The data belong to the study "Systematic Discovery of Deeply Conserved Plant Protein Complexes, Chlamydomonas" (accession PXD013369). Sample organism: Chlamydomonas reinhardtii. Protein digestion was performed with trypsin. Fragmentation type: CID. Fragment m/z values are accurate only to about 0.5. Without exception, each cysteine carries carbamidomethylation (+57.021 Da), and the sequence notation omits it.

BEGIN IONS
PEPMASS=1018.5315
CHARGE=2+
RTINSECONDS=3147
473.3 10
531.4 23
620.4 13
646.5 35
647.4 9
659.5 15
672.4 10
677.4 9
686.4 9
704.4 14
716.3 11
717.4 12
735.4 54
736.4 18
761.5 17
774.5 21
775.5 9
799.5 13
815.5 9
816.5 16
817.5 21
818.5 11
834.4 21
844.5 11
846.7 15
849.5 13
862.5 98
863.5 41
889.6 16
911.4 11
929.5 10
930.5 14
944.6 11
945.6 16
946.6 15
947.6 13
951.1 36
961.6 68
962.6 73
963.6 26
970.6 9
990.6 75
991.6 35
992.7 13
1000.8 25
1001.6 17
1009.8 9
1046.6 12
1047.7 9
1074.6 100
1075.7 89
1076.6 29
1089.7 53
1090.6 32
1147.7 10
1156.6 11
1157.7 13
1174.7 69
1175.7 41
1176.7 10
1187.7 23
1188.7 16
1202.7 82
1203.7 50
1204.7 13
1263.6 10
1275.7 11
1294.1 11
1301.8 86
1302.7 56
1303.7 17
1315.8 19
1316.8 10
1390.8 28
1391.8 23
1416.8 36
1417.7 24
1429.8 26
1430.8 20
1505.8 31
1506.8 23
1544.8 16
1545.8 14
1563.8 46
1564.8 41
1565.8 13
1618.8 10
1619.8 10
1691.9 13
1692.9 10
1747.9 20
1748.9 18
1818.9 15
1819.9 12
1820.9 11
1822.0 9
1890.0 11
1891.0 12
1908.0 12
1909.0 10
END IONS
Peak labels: 659.5 [y_6], 774.5 [y_7 +D], 889.6 [y_8 +D], 990.6 [y_9 +T], 1089.7 [y_10 +V], 1202.7 [y_11 +L], 1315.8 [y_12 +I], 1429.8 [y_13 +N], 1544.8 [y_14 +D], 1691.9 [y_15 +F], 846.7 [y_15++], 834.4 [b_8], 1046.6 [b_10 +LV], 1147.7 [b_11 +T], 1890.0 [b_18], 704.4 [b_7-NH3], 816.5 [b_8-H2O], 817.5 [b_8-NH3], 929.5 [b_9-H2O], 930.5 [b_9-NH3], 1009.8 [p-H2O++], 775.5 [y_7 isotope], 818.5 [b_8-NH3 isotope], 991.6 [y_9 isotope], 1047.7 [b_10 isotope], 1090.6 [y_10 isotope], 1203.7 [y_11 isotope], 1316.8 [y_12 isotope], 1430.8 [y_13 isotope], 1545.8 [y_14 isotope], 1692.9 [y_15 isotope], 1891.0 [b_18 isotope]
Best match: SGSIFDNILVTDDLEAAKK
Conf.: secure
Elemental formula: C89H146N22O32
Precursor error: +0.5 ppm
Share of listed intensity explained: 29%
Bond coverage: 11 of 18
Protein match: Calreticulin (Q9STD3)
Protein positions: 327-345
Residues the ladder does not order: S1-I4, L14-K18